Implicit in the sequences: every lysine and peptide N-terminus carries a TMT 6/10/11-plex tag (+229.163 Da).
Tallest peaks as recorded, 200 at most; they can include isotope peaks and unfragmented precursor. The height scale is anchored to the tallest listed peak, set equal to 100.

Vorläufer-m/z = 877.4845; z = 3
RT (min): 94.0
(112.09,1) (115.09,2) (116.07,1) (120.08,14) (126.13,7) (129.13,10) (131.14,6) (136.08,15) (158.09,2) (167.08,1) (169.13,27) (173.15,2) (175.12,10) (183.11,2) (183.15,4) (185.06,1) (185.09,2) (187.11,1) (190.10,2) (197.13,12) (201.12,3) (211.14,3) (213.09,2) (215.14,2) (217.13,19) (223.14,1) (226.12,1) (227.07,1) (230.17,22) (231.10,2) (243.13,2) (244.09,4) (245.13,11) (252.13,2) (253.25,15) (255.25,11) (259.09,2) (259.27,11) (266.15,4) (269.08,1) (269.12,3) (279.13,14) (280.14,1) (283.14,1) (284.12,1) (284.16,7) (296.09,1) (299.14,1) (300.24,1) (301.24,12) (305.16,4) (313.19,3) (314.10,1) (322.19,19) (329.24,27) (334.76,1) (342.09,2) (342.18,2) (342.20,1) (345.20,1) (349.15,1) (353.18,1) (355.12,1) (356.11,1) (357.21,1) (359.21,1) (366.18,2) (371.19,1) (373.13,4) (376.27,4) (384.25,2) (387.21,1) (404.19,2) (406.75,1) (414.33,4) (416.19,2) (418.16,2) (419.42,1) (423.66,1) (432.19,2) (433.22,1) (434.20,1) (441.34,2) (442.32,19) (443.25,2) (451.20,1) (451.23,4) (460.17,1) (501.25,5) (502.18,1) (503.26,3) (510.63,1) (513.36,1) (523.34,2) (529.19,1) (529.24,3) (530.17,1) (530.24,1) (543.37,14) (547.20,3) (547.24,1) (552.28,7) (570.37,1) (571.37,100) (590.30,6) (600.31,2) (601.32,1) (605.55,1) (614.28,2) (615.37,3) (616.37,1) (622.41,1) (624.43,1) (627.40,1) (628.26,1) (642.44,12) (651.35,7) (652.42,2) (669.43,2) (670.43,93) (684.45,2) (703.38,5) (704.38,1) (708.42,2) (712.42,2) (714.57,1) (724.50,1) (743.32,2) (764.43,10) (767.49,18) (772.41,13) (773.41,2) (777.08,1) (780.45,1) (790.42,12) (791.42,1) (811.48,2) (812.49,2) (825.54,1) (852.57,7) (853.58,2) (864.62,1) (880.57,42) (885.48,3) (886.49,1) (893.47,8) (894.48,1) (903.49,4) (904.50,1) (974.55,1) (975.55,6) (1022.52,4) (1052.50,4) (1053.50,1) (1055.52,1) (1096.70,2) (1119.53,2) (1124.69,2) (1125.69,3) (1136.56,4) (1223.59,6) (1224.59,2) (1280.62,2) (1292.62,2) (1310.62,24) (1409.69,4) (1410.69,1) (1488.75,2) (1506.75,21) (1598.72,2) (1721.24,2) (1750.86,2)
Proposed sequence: VIEVPLPFPVSSNEEIVTEFR
How sure: confident
Modified residues: only the fixed ones | Elemental formula: C119[13C]4H193N26[15N]O36 | Theoretical neutral mass: 2629.4206 Da | Intensity explained: 73% | Taxon: Pisum sativum | Precursor neutral mass: 2629.432 Da
Fragment annotation: 112.09 [imm(R-NH3)], 120.08 [imm(F)], 126.13 [tag reporter], 129.13 [tag reporter], 131.14 [tag reporter], 158.09 [y1-NH3], 169.13 [int VP-CO], 175.12 [y1], 183.11 [int VT-H2O], 183.15 [int PL-CO], 187.11 [int VS], 197.13 [int VP], 201.12 [int VT], 211.14 [int PL], 213.09 [int TE-H2O], 215.14 [int IE-CO], 217.13 [int PF-CO], 226.12 [y3^2], 230.17 [tag ion], 231.10 [int TE], 243.13 [int IE], 244.09 [int NE], 245.13 [int PF], 259.09 [int EE], 266.15 [int PVS-H2O], 284.16 [int PVS], 301.24 [a1], 305.16 [y2-NH3], 322.19 [y2], 329.24 [b1], 342.18 [int PFP], 342.20 [int IEV], 355.12 [int NEE-H2O], 371.19 [int PVSS], 373.13 [int NEE], 414.33 [a2], 418.16 [int SSNE], 433.22 [y3-H2O], 434.20 [y3-NH3], 442.32 [b2], 443.25 [int EIVT], 451.23 [y3], 460.17 [int SNEE], 543.37 [a3], 552.28 [y4], 571.37 [b3], 614.28 [int PVSSNE], 642.44 [a4], 651.35 [y5], 652.42 [b4-H2O], 670.43 [b4], 764.43 [y6], 767.49 [b5], 852.57 [a6], 880.57 [b6], 893.47 [y7], 894.48 [y7 13C], 1022.52 [y8], 1096.70 [a8], 1119.53 [y9-NH3], 1124.69 [b8], 1125.69 [b8 13C], 1136.56 [y9], 1223.59 [y10], 1224.59 [y10 13C], 1292.62 [y11-H2O], 1310.62 [y11], 1409.69 [y12], 1410.69 [y12 13C], 1506.75 [y13], 1750.86 [y15]

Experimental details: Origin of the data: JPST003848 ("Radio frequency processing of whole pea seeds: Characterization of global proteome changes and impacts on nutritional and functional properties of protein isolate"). This sample is of Lathyrus oleraceus subsp. oleraceus origin. Experimental condition: material: seed protein isolate. Proteolytic enzyme: trypsin. Which instrument? Q Exactive.